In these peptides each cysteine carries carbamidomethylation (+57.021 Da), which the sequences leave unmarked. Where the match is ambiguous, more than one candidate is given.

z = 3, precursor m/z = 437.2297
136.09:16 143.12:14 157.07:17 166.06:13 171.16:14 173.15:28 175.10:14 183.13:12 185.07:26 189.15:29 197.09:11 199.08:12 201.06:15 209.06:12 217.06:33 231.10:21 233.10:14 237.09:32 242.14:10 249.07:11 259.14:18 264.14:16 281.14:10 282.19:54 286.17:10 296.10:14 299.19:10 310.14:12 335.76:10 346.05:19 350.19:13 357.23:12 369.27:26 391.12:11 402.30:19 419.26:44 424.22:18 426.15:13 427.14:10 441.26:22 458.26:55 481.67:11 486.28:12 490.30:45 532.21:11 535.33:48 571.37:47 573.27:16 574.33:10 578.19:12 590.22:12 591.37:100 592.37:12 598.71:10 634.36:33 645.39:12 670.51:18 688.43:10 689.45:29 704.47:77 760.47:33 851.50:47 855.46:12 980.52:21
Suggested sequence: LSEEFLTAHPR[+10.0083]
Match probability: 99%
Alternative assignments: nothing close
PTMs: a heavy SILAC label on R11
Elemental formula: C52[13C]6H90N12[15N]4O18
Precursor error: -2.2 ppm
Matched intensity: 37%
Bonds covered: 9 of 10
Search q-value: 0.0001
Source protein: Tubulin-specific chaperone E (TBCE, Q15813)
Protein's organism: Homo sapiens
Measured neutral mass: 1308.667 Da
Order taken from the database: L1-S2
Labelled peaks:
  173.15 a2
  183.13 b2-18
  185.07 y1
  201.06 b2
  282.19 y2
  296.10 y5^2+
  419.26 y3
  441.26 b4-18
  490.30 y4
  591.37 y5
  592.37 y5 isotope
  704.47 y6
  851.50 y7
  980.52 y8

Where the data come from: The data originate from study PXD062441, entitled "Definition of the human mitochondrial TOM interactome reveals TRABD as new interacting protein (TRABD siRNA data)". Sample organism: Homo sapiens. Recorded for this sample: strain: HEK293 Flp-In T-REx; material: whole cell lysate; medium: SILAC DMEM high glucose with 10% dialyzed FBS; time: 72 h after siRNA transfection; silac mix: TRABD siRNA versus non-targeting siRNA. Digest: trypsin. Spectra were recorded on Orbitrap Ascend using HCD fragmentation. Low-resolution MS/MS; allow 0.5 m/z on fragment masses.